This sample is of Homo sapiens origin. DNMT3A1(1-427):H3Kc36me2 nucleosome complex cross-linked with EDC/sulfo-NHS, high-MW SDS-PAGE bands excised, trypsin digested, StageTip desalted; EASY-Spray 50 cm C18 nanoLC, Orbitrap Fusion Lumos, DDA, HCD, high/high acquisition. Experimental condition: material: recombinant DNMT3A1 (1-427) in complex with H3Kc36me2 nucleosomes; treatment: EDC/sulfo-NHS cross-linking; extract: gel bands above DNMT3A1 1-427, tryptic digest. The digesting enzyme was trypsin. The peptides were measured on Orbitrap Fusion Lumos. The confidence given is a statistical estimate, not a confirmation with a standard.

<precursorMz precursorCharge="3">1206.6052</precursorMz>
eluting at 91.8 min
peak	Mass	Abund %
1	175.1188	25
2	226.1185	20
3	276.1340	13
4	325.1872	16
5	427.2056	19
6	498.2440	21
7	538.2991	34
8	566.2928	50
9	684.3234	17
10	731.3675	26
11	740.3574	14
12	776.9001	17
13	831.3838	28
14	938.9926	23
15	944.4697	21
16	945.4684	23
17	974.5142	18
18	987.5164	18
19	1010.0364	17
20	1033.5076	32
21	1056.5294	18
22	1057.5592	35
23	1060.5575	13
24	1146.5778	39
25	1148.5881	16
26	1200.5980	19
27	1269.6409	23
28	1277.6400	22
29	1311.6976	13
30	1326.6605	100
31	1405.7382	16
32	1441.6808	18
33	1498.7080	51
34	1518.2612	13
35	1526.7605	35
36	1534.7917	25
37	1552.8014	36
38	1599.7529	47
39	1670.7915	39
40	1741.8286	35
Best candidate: VTVEHPDKLEEKFPQVAATGDGPDIIFWAHDR
Conf.: 0.99
Mods: none
Elemental formula: C164H245N43O50
Monoisotopic mass: 3616.7950 Da
Precursor mass error: -0.4 ppm
Backbone bonds with an ion: 19 of 31
Source protein: Maltose/maltodextrin-binding periplasmic protein (malE, P0AEX9)
Taxon: Escherichia coli
Neutral mass: 3616.794 Da
Order not fixed by the main ion series: V1-H5, P6-E10, P14-V16, P23-D24, H30-D31
Identified fragments: 175.1188 (y1), 226.1185 (internal-PQ), 325.1872 (internal-PQV), 427.2056 (y3), 498.2440 (y4), 538.2991 (a5), 566.2928 (b5), 684.3234 (y5), 776.9001 (b13^2+), 831.3838 (y6), 938.9926 (b16^2+), 944.4697 (y7), 945.4684 (y7 13C), 974.5142 (b17^2+), 1010.0364 (b18^2+), 1033.5076 (y19^2+), 1057.5592 (y8), 1060.5575 (b19^2+), 1146.5778 (b21^2+), 1148.5881 (b10), 1200.5980 (p-H2O^3+), 1269.6409 (y10), 1277.6400 (b11), 1326.6605 (y11), 1405.7382 (b12), 1441.6808 (y12), 1498.7080 (y13), 1518.2612 (y27-NH3^2+), 1526.7605 (y27^2+), 1534.7917 (b13-H2O), 1552.8014 (b13), 1599.7529 (y14), 1670.7915 (y15), 1741.8286 (y16)